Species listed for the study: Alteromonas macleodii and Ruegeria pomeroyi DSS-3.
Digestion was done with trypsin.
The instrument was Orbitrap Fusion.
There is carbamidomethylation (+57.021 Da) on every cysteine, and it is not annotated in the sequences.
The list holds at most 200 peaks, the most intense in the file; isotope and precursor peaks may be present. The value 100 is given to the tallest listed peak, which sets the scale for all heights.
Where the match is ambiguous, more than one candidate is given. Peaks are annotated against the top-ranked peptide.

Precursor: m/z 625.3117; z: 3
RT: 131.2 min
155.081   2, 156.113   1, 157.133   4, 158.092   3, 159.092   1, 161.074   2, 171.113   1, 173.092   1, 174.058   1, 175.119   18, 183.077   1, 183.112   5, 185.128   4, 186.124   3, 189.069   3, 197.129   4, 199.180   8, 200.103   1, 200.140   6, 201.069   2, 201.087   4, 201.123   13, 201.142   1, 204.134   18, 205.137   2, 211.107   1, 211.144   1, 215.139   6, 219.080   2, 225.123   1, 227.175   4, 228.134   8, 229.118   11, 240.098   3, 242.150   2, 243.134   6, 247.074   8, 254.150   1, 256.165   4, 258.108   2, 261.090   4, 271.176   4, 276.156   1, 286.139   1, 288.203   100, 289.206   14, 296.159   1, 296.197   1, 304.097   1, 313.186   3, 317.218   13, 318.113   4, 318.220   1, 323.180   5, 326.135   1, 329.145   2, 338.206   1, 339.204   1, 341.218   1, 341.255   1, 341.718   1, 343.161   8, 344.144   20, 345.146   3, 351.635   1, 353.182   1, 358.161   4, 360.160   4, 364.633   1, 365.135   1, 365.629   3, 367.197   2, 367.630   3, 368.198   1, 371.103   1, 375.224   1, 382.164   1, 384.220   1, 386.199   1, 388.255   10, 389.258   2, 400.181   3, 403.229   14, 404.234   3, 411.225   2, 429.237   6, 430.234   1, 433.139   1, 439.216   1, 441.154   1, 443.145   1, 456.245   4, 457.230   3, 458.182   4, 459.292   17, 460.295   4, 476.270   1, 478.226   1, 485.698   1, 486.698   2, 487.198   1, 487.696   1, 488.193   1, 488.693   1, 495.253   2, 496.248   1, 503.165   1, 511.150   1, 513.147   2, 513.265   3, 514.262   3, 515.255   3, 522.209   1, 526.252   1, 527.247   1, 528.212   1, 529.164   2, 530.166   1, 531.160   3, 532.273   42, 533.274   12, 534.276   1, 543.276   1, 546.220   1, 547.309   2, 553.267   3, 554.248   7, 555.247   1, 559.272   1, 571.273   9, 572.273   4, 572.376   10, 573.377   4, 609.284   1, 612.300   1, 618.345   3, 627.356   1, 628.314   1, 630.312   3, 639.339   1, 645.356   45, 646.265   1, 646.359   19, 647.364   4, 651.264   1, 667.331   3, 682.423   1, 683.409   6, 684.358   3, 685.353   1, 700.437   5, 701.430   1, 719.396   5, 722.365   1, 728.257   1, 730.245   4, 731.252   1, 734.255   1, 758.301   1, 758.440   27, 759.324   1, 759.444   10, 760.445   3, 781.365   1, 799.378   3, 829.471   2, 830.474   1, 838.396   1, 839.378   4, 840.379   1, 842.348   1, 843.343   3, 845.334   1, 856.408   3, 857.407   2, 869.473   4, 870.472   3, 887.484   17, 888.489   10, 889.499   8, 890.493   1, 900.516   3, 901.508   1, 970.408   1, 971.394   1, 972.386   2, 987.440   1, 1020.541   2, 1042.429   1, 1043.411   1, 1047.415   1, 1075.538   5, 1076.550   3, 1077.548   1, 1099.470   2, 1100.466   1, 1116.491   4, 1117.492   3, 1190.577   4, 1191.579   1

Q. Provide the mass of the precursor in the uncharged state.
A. A neutral mass of 1872.913 Da follows from (m/z − 1.00728) × 3.

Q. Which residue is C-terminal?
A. Arginine (R)

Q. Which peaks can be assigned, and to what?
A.
175.12  y1
288.20  y2
403.23  y3
532.27  y4
645.36  y5
323.18  y5^2
758.44  y6
887.48  y7
1075.54  y9
1190.58  y10
229.12  b2
344.14  b3
457.23  b4
571.27  b5
684.36  b6
799.38  b7
856.41  b8
987.44  b9
1116.49  b10
158.09  y1-17
271.18  y2-17
386.20  y3-17
514.26  y4-18
869.47  y7-18
211.11  b2-18
326.14  b3-18
439.22  b4-18
553.27  b5-18
554.25  b5-17
667.33  b6-17
781.37  b7-18
838.40  b8-18
839.38  b8-17
970.41  b9-17
1099.47  b10-17
201.12  a2
429.24  a4
543.28  a5
161.07  int GM-28
189.07  int GM
199.18  int LI-28
200.14  int IN-28
215.14  int EL-28
225.12  int EL-18
227.18  int LI
228.13  int IN
243.13  int EL
261.09  int ME
286.14  int LDG
304.10  int DGM
318.11  int GME
341.22  int INL
343.16  int DIN
358.16  int IED
400.18  int NLDG
433.14  int DGME
456.25  int DINL
289.21  y2 M+1
345.15  b3 M+1
404.23  y3 M+1
533.27  y4 M+1
534.28  y4 M+2
555.25  b5-17 M+1
572.27  b5 M+1
646.36  y5 M+1
647.36  y5 M+2
759.44  y6 M+1
760.45  y6 M+2
840.38  b8-17 M+1
857.41  b8 M+1
870.47  y7-18 M+1
888.49  y7 M+1
1076.55  y9 M+1
1077.55  y9 M+2
1100.47  b10-17 M+1
1117.49  b10 M+1
1191.58  y10 M+1

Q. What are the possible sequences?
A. LDDINLDGMELIEDIR
Match confidence: 99%
Probable co-eluting peptide: TTQDIAILMGLTAATVEK, 3+, precursor 626.01. Ions: y2 276.16, y3 375.22, y4 476.27, y5 547.31, b5 559.27, y6 618.35, b6 630.31, y7 719.40, y9 889.50, y10 1020.54